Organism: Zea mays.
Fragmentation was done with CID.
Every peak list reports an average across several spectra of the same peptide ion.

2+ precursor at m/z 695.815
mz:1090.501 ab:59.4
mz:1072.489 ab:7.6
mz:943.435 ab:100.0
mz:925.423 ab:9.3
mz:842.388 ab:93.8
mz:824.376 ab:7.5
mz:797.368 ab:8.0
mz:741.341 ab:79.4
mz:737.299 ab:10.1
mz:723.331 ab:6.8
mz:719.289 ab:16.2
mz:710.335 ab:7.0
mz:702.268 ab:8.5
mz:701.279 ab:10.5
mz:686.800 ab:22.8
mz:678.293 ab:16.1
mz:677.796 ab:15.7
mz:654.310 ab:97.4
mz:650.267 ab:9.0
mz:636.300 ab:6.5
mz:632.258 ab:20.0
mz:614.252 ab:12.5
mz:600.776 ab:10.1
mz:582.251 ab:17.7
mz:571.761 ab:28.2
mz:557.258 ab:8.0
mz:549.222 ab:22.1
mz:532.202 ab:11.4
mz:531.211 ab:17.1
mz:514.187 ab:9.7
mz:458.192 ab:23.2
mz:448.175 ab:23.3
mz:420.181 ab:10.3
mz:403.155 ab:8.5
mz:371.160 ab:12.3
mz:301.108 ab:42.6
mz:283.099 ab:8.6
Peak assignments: [(371.160, "y4"), (458.192, "y5"), (557.258, "y6"), (654.310, "y7"), (741.341, "y8"), (842.388, "y9"), (943.435, "y10"), (1090.501, "y11"), (301.108, "b3"), (448.175, "b4"), (549.222, "b5"), (650.267, "b6"), (737.299, "b7"), (636.300, "y7-H2O"), (723.331, "y8-H2O"), (824.376, "y9-H2O"), (925.423, "y10-H2O"), (1072.489, "y11-H2O"), (600.776, "y12-H2O 2+"), (283.099, "b3-H2O"), (531.211, "b5-H2O"), (632.258, "b6-H2O"), (719.289, "b7-H2O"), (614.252, "b12-NH3 2+"), (420.181, "a4"), (686.800, "prec-H2O 2+")]
Best candidate: DGQFTTSPVSHSGA
Probability correct: 99%
Runners-up: -
Calculated mass: 1389.6161 Da
Cleavages seen: 8 of 13
Order not fixed by the main ion series: D1-Q3, H11-A14